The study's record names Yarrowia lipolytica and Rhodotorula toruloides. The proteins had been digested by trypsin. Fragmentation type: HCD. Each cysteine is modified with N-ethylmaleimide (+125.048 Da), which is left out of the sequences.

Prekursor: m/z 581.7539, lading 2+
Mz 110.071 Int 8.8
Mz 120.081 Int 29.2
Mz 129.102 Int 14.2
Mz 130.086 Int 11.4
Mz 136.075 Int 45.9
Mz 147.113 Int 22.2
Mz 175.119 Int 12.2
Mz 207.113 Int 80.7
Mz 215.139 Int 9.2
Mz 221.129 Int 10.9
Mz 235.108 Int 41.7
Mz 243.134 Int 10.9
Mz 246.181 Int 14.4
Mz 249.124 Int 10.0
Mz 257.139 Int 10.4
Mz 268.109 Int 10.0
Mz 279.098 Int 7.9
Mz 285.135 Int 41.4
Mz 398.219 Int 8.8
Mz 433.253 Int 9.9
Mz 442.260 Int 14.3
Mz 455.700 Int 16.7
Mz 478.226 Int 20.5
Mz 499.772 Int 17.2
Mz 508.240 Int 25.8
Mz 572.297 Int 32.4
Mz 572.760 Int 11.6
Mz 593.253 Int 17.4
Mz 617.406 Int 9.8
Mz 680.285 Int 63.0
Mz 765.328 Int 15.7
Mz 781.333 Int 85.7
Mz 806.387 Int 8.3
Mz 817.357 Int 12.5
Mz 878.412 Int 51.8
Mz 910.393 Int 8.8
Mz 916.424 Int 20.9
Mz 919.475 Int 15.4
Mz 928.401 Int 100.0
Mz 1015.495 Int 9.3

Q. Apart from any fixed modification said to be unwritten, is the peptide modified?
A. None.

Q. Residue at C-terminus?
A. Arginine (R)

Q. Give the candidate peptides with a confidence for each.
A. AYFTSDTSDR
P(correct): 99%

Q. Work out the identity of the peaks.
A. 175.119 (y1), 478.226 (y4), 593.253 (y5), 680.285 (y6), 781.333 (y7), 928.401 (y8), 235.108 (b2), 910.393 (y8-H2O), 455.700 (y8-H2O++), 207.113 (a2), 221.129 (int FT-CO), 249.124 (int FT), 120.081 (immonium F), 136.075 (immonium Y)

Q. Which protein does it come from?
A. RHTO0S04e02410g1_1 (RHTO0S_04e02410g, A0A061ANI0, Rhodotorula toruloides), residues 115 to 124 (other genes whose proteins hold it: 2).

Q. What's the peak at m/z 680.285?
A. It is y6 at m/z 680.285: the last 6 residues (SDTSDR), charge 1+.

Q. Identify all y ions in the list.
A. y1, y4, y5, y6, y7 and y8.

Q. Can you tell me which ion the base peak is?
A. mz=928.401; ion=y8; description=the last 8 residues (FTSDTSDR), charge 1+